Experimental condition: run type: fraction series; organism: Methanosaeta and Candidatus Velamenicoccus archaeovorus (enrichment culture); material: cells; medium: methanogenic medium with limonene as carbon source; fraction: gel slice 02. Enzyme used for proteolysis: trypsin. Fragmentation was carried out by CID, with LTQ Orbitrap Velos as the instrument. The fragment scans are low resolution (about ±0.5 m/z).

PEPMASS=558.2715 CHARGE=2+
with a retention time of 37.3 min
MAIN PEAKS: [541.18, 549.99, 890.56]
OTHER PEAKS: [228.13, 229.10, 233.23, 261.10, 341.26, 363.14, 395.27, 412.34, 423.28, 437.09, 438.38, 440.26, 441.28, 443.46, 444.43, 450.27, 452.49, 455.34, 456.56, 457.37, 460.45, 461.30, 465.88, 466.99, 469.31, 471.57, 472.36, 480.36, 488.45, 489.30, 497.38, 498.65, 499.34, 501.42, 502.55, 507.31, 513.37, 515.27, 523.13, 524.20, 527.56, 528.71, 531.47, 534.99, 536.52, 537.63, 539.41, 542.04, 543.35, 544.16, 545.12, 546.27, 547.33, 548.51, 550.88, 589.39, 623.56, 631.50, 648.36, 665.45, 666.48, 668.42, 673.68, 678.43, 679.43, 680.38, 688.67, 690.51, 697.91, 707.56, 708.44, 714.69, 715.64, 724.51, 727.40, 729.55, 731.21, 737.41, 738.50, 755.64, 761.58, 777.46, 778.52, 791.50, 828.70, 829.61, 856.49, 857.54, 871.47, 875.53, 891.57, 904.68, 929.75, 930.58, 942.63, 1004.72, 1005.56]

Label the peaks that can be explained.
665.45: y5; 648.36: y5-NH3

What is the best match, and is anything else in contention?
GETYDIYVR
Match probability: 90%
Next best: n/a